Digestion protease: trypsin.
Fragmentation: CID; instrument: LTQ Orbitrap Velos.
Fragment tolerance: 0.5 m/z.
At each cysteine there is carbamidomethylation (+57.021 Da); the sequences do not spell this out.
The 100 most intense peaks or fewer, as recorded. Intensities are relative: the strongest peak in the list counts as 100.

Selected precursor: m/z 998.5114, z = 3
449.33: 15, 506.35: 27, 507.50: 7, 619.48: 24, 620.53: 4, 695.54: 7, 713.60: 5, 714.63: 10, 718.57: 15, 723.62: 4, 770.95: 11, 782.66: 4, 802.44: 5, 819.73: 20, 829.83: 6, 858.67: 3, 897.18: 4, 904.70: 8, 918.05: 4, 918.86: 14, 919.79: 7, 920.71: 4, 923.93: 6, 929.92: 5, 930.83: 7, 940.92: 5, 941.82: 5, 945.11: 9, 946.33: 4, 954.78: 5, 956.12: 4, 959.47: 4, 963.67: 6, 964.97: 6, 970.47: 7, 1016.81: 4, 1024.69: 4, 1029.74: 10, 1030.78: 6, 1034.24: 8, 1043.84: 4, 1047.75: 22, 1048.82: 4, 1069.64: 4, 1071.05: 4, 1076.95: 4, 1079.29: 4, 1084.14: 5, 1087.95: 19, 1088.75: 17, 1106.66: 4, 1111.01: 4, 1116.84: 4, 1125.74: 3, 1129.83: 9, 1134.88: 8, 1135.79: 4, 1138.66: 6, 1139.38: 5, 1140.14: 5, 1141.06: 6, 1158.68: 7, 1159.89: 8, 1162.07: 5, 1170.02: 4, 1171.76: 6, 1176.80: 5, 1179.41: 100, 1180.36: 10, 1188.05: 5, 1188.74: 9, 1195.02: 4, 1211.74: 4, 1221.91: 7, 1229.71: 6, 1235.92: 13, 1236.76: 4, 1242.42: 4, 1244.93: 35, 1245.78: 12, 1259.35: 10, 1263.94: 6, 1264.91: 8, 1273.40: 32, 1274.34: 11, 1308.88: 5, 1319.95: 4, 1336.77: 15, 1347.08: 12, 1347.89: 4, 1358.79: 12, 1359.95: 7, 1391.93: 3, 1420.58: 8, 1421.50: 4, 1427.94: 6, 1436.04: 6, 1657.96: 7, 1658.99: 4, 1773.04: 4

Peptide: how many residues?
It has 30 residues.

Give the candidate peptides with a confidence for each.
TGPAATTLSDTAAAESLVDSSEVTVIGFFK(+8) [confident]

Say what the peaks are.
449.33: y3; 506.35: y4; 507.50: y4 13C; 619.48: y5; 620.53: y5 13C; 695.54: b8-H2O; 713.60: b8; 714.63: b16-H2O²⁺; 718.57: y6; 770.95: b17-H2O²⁺; 819.73: y7; 918.86: y17²⁺ or y8; 945.11: y18-H2O²⁺; 1029.74: y9-H2O or b22-H2O²⁺; 1047.75: y9; 1048.82: y9 13C; 1069.64: b12-H2O; 1087.95: b23²⁺; 1116.84: y10-H2O; 1129.83: b24-H2O²⁺; 1134.88: y10; 1135.79: y10 13C; 1138.66: b24²⁺; 1158.68: b13; 1179.41: b25-H2O²⁺; 1211.74: b14-H2O; 1221.91: y11; 1229.71: b14; 1235.92: b26-H2O²⁺; 1244.93: b26²⁺; 1273.40: b27²⁺; 1336.77: y12; 1347.08: b28²⁺; 1358.79: b15; 1359.95: b15 13C; 1420.58: b29²⁺; 1657.96: b18; 1658.99: b18 13C; 1773.04: b19

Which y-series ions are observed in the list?
y3, y4, y5, y6, y7, y9, y10, y11 and y12.

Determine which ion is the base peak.
The ion b25-H2O²⁺ gives the peak at m/z 1179.41; it corresponds to the first 25 residues (TGPAATTLSDTAAAESLVDSSEVTV), charge 2+ after loss of water.

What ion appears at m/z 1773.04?
Peak at m/z 1773.04, assigned b19: the first 19 residues (TGPAATTLSDTAAAESLVD), charge 1+.

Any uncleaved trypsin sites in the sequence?
No missed cleavages.